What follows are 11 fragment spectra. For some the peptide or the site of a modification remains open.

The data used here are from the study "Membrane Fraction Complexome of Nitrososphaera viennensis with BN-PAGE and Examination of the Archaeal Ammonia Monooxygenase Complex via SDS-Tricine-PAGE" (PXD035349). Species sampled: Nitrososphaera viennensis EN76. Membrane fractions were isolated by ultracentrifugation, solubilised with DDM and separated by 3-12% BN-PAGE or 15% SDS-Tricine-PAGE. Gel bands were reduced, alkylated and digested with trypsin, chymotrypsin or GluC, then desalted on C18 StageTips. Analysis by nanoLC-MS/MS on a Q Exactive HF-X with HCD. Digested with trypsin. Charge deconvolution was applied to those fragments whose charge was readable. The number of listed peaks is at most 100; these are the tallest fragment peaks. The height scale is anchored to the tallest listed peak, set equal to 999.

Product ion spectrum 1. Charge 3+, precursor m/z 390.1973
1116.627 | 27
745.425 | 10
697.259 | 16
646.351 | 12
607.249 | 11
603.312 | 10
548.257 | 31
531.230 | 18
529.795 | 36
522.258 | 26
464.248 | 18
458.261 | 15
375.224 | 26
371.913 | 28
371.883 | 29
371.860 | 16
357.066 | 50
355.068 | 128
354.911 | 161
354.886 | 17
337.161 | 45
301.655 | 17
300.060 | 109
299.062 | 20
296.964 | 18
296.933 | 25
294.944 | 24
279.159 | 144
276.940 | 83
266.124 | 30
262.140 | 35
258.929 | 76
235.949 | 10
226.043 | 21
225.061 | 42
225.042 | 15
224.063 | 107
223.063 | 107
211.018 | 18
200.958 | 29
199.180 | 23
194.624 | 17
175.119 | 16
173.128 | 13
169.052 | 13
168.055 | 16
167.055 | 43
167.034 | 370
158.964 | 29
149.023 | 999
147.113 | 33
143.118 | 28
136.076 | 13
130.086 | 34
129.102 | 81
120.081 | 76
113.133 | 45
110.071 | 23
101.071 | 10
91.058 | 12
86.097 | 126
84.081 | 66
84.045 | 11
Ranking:
* GAHAPNVM[+15.9949]IDK: high, 90%
Fragment ions:
- 84.08: imm K-NH3
- 86.10: imm L/I
- 101.07: a2
- 110.07: imm H
- 129.10: y1-H2O
- 130.09: y1-NH3
- 147.11: y1
- 262.14: y2
- 266.12: b3
- 337.16: b4
- 375.22: y3
- 458.26: y4-CH4SO
- 522.26: y4
- 531.23: b6-NH3
- 548.26: b6
- 603.31: y5-H2O

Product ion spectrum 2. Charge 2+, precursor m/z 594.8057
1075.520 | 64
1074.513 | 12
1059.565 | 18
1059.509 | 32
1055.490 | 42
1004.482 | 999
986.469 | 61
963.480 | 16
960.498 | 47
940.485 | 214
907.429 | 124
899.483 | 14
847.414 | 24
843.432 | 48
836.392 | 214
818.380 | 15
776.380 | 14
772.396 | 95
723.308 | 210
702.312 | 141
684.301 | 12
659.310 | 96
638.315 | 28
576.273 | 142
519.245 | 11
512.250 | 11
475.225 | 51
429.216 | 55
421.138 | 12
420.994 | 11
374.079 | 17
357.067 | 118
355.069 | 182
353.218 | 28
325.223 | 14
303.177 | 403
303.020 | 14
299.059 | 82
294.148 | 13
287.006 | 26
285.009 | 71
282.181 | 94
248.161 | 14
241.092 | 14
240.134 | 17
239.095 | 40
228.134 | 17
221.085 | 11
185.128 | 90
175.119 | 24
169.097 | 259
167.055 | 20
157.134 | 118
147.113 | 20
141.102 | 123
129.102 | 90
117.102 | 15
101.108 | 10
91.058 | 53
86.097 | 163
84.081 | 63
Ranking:
* IAPAIM[+15.9949]TGDQR: very high, 99%
Fragment ions:
- 86.10: imm L/I
- 141.10: internal AP-CO
- 157.13: a2
- 169.10: internal AP
- 175.12: y1
- 185.13: b2
- 240.13: internal APA
- 282.18: b3
- 303.18: y2
- 325.22: a4
- 353.22: b4
- 421.14: internal M[+15.9949]TGD
- 429.22: internal PAIM[+15.9949]
- 475.23: y4
- 576.27: y5
- 659.31: y6-CH4SO
- 723.31: y6
- 772.40: y7-CH4SO
- 818.38: y7-H2O
- 836.39: y7
- 843.43: y8-CH4SO
- 907.43: y8
- 940.49: y9-CH4SO
- 986.47: y9-H2O
- 1004.48: y9
- 1075.52: y10

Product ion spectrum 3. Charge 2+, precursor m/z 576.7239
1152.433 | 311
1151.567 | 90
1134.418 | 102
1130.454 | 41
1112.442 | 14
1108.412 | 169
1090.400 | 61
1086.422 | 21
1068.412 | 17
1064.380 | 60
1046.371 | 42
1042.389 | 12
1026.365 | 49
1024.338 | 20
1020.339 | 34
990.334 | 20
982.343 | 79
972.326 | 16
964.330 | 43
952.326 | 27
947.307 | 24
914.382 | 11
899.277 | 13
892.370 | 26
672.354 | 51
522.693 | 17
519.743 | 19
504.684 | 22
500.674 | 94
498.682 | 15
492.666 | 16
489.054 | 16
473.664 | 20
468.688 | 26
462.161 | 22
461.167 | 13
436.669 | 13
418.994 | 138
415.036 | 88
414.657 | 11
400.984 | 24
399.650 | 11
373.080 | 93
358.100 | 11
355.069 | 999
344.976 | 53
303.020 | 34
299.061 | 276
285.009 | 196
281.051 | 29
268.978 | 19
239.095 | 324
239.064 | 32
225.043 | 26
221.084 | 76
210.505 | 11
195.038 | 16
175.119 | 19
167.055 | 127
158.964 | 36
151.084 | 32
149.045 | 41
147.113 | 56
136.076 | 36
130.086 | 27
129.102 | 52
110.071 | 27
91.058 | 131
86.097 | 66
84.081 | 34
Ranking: unassigned

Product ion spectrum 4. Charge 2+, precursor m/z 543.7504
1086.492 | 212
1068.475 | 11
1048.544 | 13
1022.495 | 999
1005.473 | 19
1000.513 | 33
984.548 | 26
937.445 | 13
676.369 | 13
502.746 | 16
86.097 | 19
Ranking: unassigned

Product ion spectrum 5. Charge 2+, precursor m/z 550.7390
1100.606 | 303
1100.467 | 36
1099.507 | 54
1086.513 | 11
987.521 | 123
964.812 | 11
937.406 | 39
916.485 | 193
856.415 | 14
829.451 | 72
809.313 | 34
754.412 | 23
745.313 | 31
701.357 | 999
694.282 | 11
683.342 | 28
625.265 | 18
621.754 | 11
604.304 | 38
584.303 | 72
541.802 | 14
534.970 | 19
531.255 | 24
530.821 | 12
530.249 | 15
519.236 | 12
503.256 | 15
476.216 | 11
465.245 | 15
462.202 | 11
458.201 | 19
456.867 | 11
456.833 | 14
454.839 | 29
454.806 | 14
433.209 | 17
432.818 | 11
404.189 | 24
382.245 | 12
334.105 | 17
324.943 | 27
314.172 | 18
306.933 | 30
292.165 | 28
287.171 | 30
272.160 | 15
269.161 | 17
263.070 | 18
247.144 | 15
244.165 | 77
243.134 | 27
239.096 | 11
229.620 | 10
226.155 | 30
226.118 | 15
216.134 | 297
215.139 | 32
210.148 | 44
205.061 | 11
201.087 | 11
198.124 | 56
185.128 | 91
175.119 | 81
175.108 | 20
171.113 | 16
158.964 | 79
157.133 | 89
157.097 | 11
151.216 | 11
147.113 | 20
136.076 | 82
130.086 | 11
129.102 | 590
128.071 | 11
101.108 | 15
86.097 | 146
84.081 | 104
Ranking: no peptide assigned

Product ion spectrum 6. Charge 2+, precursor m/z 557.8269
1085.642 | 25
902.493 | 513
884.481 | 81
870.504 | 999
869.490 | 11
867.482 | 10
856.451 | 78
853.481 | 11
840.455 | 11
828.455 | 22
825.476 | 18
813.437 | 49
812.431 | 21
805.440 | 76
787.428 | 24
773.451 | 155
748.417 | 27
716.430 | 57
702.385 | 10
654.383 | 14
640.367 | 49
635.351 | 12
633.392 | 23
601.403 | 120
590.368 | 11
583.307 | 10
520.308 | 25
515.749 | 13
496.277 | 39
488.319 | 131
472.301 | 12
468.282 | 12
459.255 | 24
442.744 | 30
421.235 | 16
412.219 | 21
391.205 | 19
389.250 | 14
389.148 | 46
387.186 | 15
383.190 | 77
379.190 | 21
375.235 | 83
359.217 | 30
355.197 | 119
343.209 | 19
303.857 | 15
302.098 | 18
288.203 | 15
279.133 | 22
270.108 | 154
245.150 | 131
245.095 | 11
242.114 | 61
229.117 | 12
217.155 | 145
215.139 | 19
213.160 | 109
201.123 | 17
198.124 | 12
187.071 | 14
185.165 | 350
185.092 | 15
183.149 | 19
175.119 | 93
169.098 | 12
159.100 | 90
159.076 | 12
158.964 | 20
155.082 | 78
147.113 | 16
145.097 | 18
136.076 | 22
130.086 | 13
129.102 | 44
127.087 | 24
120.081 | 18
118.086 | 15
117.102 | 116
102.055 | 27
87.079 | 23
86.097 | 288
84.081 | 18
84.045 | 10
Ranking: unidentified

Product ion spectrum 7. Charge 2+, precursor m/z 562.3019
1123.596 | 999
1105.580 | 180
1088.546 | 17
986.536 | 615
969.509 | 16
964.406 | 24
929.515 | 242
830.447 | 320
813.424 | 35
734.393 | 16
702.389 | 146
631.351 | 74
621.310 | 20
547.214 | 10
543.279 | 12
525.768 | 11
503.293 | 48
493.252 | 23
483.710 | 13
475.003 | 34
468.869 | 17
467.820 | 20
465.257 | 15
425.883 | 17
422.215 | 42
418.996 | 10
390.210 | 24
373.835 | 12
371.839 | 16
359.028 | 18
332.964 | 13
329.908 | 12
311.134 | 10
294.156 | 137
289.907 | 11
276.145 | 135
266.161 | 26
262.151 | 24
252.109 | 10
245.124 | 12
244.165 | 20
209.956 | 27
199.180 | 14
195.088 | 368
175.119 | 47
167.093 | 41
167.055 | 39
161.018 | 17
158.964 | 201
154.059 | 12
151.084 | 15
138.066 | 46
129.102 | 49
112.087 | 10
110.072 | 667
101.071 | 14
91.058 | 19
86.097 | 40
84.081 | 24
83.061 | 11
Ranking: no reliable match

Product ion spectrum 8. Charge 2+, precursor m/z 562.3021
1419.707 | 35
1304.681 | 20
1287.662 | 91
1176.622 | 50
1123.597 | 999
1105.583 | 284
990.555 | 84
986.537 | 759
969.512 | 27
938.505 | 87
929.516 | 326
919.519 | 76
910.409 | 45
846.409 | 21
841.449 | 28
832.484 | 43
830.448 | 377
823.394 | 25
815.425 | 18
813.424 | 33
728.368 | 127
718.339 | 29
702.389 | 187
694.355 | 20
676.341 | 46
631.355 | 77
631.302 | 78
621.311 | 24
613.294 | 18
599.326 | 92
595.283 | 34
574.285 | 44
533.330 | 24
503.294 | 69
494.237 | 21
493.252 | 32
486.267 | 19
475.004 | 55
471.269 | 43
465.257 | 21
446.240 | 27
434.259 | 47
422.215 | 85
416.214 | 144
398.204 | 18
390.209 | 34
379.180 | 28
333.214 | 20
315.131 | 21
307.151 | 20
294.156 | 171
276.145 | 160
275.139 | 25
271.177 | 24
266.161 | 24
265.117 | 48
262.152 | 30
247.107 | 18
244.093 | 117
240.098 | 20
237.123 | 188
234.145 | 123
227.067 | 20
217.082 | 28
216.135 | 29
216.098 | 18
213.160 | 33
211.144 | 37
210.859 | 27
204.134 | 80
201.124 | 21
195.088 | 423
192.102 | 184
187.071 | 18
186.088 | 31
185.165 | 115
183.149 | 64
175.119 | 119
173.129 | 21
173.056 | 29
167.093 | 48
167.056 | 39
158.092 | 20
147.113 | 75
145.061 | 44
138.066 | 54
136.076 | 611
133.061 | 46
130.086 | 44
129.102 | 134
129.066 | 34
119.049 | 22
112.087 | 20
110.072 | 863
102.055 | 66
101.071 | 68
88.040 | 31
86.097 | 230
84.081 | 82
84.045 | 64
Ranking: unidentified

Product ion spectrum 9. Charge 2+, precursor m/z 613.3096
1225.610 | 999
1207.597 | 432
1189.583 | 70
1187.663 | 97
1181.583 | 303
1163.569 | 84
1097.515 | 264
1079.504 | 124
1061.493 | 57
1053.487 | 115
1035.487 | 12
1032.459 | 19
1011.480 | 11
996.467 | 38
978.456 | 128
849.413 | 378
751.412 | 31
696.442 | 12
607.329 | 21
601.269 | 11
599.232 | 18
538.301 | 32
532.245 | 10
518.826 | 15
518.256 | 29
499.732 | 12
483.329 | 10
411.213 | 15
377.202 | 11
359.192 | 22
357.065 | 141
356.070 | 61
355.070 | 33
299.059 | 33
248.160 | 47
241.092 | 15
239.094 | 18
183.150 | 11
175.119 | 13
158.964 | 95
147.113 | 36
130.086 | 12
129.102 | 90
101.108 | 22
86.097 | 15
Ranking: unassigned

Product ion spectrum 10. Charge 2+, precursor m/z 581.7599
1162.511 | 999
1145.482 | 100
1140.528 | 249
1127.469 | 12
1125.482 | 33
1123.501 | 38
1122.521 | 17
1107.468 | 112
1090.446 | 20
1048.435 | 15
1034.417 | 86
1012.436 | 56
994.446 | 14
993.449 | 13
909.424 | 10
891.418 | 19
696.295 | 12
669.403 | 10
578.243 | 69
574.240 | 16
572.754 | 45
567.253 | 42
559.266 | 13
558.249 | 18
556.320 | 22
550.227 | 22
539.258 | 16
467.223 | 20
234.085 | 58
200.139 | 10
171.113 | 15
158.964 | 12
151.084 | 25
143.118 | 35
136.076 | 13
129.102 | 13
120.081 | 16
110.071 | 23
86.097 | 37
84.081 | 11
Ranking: unidentified

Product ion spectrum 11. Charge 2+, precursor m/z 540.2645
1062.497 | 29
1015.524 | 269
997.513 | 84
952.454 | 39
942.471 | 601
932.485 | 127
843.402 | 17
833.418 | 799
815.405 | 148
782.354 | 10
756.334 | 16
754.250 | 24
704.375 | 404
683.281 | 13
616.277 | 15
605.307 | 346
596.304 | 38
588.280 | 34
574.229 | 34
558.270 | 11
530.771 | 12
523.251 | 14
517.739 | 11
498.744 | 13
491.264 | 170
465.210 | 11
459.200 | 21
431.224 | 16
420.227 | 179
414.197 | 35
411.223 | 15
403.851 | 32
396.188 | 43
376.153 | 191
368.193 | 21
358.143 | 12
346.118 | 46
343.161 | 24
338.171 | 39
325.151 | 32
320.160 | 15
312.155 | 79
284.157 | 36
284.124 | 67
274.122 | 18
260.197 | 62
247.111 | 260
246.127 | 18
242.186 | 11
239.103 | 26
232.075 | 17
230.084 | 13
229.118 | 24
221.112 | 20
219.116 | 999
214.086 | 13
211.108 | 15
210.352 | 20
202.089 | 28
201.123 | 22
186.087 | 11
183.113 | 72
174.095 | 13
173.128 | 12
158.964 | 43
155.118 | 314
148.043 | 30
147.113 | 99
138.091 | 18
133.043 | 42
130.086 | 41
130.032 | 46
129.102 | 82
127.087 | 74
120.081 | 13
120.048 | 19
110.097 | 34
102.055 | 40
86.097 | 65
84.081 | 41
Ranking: no confident match